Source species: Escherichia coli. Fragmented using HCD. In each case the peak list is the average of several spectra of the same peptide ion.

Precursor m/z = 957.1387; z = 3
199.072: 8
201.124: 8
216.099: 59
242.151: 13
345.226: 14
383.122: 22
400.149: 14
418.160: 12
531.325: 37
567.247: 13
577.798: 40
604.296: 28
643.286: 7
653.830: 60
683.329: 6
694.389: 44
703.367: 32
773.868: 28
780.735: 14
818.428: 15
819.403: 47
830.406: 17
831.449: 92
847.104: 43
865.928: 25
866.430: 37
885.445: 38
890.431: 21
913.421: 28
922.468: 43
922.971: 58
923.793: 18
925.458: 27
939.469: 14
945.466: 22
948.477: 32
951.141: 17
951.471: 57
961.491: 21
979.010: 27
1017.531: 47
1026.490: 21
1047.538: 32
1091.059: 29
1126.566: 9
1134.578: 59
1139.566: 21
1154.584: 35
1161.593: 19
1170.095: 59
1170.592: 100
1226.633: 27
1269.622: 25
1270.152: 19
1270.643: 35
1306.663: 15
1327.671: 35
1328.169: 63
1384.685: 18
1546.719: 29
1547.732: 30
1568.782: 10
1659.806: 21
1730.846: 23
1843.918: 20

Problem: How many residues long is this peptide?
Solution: 25 residues long.

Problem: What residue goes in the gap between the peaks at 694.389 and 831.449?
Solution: A difference of 137.060 is observed; it matches histidine (H), residue mass 137.059.

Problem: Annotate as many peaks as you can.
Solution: 345.226 y3 | 531.325 y5 | 694.389 y6 | 831.449 y7 | 1017.531 y8 | 1154.584 y9 | 577.798 y9 2+ | 1269.622 y10 | 1546.719 y12 | 773.868 y12 2+ | 1659.806 y13 | 830.406 y13 2+ | 1730.846 y14 | 865.928 y14 2+ | 1843.918 y15 | 922.468 y15 2+ | 979.010 y16 2+ | 1047.538 y17 2+ | 1091.059 y18 2+ | 1134.578 y19 2+ | 1170.095 y20 2+ | 1226.633 y21 2+ | 1270.152 y22 2+ | 847.104 y22 3+ | 1327.671 y23 2+ | 885.445 y23 3+ | 1384.685 y24 2+ | 216.099 b2 | 418.160 b4 | 1026.490 b10 | 1139.566 b11 | 1161.593 y20-NH3 2+ | 199.072 b2-NH3 | 400.149 b4-H2O | 1306.663 b13-NH3 | 653.830 b13-NH3 2+ | 951.141 p-H2O 3+ | 951.471 p-NH3 3+ | 201.124 int. SI | 866.430 y14 2+ 13C | 922.971 y15 2+ 13C | 1170.592 y20 2+ 13C | 1270.643 y22 2+ 13C | 1328.169 y23 2+ 13C | 1547.732 y12 13C

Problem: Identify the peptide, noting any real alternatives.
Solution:
- TNN[+0.9840]SIASSHILALNYDHWHYSVVAR (confidence 0.98)